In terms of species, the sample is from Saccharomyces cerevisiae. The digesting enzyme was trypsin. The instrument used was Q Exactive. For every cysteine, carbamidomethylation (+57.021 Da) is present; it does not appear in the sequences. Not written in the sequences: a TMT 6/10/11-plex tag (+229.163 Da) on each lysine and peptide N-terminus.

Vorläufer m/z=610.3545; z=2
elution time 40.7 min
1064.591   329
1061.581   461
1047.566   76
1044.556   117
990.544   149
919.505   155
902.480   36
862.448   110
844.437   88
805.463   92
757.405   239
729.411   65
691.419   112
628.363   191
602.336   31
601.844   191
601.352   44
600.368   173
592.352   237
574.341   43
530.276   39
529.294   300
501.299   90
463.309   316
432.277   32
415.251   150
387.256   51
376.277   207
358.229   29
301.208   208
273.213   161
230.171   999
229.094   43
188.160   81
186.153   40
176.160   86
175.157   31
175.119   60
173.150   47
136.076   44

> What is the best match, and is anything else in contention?
ANNVESK
Conf.: almost certain

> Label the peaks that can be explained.
230.171: whole tag, 463.309: y2+, 529.294: b3+, 757.405: b5+, 592.352: y3+, 301.208: b1+, 376.277: y1+, 601.844: parent-NH3++, 628.363: b4+, 600.368: a4+, 273.213: a1+, 919.505: y6+, 415.251: b2+, 691.419: y4+, 805.463: y5+, 501.299: a3+, 844.437: b6+, 729.411: a5+, 387.256: a2+, 601.352: parent-H2O++, 574.341: y3-H2O+, 229.094: NN internal, 902.480: y6-NH3+

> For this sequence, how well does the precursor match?
Using the theoretical m/z of 610.3560, one obtains an error of -2.4 ppm.

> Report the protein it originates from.
Small ribosomal subunit protein uS13A (RPS18A, P0CX55), residues 102 to 108.